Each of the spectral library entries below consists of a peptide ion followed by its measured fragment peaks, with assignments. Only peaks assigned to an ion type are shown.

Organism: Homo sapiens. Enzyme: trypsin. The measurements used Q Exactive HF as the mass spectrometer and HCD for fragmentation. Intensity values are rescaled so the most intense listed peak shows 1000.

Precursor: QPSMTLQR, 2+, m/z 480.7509
112.087 : 80 "imm(R-NH3)"
158.092 : 154 "y1-NH3"
175.119 : 1000 "y1"
191.086 : 152 "int(SM-CO)"
197.129 : 57 "int(TL-H2O)"
208.108 : 542 "b2-H2O"
209.091 : 283 "b2-NH3"
215.140 : 112 "int(TL)"
219.080 : 69 "int(SM)"
286.151 : 142 "y2-NH3"
296.124 : 406 "b3-NH3"
302.118 : 104 "int(SMT-H2O)"
303.178 : 194 "y2"
320.130 : 74 "int(SMT)"
416.262 : 362 "y3"
471.744 : 525 "precursor-H2O(2+)"
517.310 : 746 "y4"
648.347 : 209 "y5"
717.366 : 58 "y6-H2O"
735.381 : 852 "y6"
768.372 : 54 "b7-H2O"
Reliability: 99%

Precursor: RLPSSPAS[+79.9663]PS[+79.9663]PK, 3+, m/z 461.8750
129.103 : 223 "y1-H2O"
147.114 : 135 "y1"
175.120 : 190 "b3-H2O(2+)"
244.166 : 362 "y2"
262.154 : 97 "b5-H2O(2+)"
270.194 : 212 "b2"
336.097 : 168 "int(PAS[+79.9663])"
373.169 : 787 "y7-H3PO4(2+)"
410.242 : 264 "y4-H3PO4"
422.157 : 377 "y7(2+)"
426.283 : 83 "a4"
436.268 : 688 "b4-H2O"
454.279 : 345 "b4"
508.218 : 233 "y4"
513.316 : 459 "a5"
523.300 : 433 "b5-H2O"
541.311 : 1000 "b5"
577.240 : 213 "y5-H3PO4"
648.279 : 305 "y6-H3PO4"
745.330 : 257 "y7-H3PO4"
843.308 : 183 "y7"
Reliability: 99%

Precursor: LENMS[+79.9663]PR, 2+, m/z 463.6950
175.120 : 97 "y1"
215.140 : 875 "a2"
243.135 : 449 "b2"
272.173 : 648 "y2"
341.194 : 49 "y3-H3PO4"
357.178 : 101 "b3"
398.148 : 33 "y6-H2O(2+)"
439.171 : 68 "y3"
472.235 : 181 "y4-H3PO4"
570.212 : 41 "y4"
586.279 : 1000 "y5-H3PO4"
667.229 : 88 "y5-NH3"
684.256 : 502 "y5"
715.322 : 410 "y6-H3PO4"
795.288 : 99 "y6-H2O"
813.298 : 172 "y6"
Reliability: 99%

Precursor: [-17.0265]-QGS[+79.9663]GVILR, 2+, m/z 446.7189
141.067 : 24 "a2"
169.061 : 33 "b2"
175.120 : 286 "y1"
238.083 : 43 "b3-H3PO4"
271.178 : 28 "y2-NH3"
288.204 : 497 "y2"
295.105 : 455 "b4-H3PO4"
313.704 : 34 "y6-H3PO4(2+)"
393.081 : 31 "b4"
394.173 : 151 "b5-H3PO4"
397.730 : 32 "precursor-H3PO4(2+)"
401.288 : 1000 "y3"
464.156 : 177 "a5"
492.150 : 63 "b5"
500.357 : 145 "y4"
557.379 : 115 "y5"
626.399 : 33 "y6-H3PO4"
Reliability: 99%